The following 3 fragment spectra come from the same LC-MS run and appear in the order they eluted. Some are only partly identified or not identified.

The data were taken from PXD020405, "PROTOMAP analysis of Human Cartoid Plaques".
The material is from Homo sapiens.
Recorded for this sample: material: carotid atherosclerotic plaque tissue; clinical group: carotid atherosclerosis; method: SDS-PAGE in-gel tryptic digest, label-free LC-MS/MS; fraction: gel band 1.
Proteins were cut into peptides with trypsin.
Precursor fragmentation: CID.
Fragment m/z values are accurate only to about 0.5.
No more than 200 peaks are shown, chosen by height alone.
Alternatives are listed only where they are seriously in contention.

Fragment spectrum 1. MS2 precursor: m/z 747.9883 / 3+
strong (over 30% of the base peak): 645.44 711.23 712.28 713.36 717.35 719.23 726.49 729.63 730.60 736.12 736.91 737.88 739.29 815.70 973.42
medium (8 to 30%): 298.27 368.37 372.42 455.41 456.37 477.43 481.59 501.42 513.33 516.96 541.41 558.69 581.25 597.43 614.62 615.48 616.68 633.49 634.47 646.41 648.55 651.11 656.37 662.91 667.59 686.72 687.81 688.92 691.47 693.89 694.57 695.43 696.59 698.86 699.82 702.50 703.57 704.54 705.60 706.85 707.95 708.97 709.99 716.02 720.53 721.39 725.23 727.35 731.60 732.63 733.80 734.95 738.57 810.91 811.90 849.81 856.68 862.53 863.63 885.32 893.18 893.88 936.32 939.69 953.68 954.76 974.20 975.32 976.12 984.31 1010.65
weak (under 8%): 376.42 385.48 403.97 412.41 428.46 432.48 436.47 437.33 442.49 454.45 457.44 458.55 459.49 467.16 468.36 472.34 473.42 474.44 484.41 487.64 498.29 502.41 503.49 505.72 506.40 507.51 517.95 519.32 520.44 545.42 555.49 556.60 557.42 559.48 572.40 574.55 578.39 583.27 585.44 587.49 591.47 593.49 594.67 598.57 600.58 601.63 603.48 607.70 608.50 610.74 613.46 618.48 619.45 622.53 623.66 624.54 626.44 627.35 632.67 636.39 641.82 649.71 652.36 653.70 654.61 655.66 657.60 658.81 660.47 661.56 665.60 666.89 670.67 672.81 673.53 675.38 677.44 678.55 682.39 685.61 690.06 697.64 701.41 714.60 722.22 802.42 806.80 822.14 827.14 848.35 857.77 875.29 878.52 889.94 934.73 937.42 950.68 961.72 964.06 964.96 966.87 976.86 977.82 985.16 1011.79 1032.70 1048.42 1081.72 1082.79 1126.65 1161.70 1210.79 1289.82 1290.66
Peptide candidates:
  C[Carbamidomethyl]HC[Carbamidomethyl]SPGYVAEAGPPHC[Propionamide]TAKE (60%)
Marked peaks: 298.27 -> b2; 477.43 -> y8^2; 541.41 -> y10^2; 581.25 -> b10^2; 645.44 -> b12^2; 693.89 -> b13^2; 810.91 -> b15^2; 893.18 -> y17^2; 973.42 -> y18^2; 1010.65 -> y9; 1011.79 -> y9 isotope

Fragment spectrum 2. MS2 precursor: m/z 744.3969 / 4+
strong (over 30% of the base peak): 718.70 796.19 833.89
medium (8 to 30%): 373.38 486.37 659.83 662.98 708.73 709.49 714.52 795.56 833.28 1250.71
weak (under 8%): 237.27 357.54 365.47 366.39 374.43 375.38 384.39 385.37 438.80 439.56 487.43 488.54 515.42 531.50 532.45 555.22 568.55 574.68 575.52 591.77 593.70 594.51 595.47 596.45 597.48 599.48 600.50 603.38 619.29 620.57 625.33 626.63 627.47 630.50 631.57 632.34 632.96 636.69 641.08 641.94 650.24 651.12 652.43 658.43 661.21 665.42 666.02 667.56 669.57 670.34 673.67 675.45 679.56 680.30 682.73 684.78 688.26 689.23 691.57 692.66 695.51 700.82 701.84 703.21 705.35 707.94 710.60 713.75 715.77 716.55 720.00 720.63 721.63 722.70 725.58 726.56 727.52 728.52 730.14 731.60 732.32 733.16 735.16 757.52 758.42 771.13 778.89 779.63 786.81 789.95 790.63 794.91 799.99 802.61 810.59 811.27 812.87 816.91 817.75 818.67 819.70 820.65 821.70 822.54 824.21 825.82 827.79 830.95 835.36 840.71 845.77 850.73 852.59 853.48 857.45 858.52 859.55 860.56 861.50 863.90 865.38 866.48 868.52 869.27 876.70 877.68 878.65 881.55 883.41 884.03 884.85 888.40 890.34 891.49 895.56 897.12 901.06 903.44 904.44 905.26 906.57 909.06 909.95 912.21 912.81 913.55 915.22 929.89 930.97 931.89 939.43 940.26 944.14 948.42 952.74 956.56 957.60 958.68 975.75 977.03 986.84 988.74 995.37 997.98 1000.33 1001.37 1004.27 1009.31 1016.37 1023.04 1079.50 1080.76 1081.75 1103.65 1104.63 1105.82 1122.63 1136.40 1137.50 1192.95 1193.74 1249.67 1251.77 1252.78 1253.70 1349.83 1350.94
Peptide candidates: unidentified

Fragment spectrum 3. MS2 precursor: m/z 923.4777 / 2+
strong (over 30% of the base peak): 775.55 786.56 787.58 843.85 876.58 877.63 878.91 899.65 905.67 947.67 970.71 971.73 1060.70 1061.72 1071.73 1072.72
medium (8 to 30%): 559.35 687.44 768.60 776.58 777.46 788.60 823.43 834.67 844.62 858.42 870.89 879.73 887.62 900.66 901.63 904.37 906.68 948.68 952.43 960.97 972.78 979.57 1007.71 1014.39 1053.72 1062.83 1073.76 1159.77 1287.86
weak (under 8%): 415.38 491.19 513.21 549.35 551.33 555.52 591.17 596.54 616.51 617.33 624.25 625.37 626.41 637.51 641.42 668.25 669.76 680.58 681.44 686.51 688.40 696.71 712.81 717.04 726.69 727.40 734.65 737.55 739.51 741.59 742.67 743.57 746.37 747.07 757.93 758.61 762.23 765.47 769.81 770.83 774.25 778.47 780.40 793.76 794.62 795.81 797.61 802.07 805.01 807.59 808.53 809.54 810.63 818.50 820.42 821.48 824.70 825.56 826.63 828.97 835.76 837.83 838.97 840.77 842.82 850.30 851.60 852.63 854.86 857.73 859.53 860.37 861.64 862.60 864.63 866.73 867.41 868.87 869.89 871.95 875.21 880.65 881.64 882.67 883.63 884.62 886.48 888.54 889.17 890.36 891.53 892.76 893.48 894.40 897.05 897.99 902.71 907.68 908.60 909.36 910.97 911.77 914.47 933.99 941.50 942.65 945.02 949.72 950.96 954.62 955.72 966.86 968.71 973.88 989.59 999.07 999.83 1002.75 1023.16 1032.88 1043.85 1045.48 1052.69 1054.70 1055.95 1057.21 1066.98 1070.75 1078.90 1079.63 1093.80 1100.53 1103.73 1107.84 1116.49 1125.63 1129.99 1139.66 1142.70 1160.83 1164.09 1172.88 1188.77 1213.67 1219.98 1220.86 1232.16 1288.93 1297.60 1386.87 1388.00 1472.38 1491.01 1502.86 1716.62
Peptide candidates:
  AC[Carbamidomethyl]LDVGAVIATPEQLFAA (90%)
Mods: carbamidomethylation on C2 | Bonds covered: 8 of 17
Marked peaks: 559.35 -> b5; 616.51 -> b6; 687.44 -> b7; 688.40 -> b7 isotope; 768.60 -> b8-H2O; 775.55 -> y7; 776.58 -> y7 isotope; 786.56 -> b8; 787.58 -> b8 isotope; 876.58 -> y8; 877.63 -> y8 isotope; 881.64 -> b9-H2O; 882.67 -> b9-H2O isotope; 899.65 -> b9; 900.66 -> b9 isotope; 947.67 -> y9; 970.71 -> b10; 971.73 -> b10 isotope; 1053.72 -> b11-H2O; 1054.70 -> b11-H2O isotope; 1060.70 -> y10; 1061.72 -> y10 isotope; 1071.73 -> b11; 1072.72 -> b11 isotope; 1159.77 -> y11; 1160.83 -> y11 isotope; 1287.86 -> y13; 1288.93 -> y13 isotope; 1386.87 -> y14; 1388.00 -> y14 isotope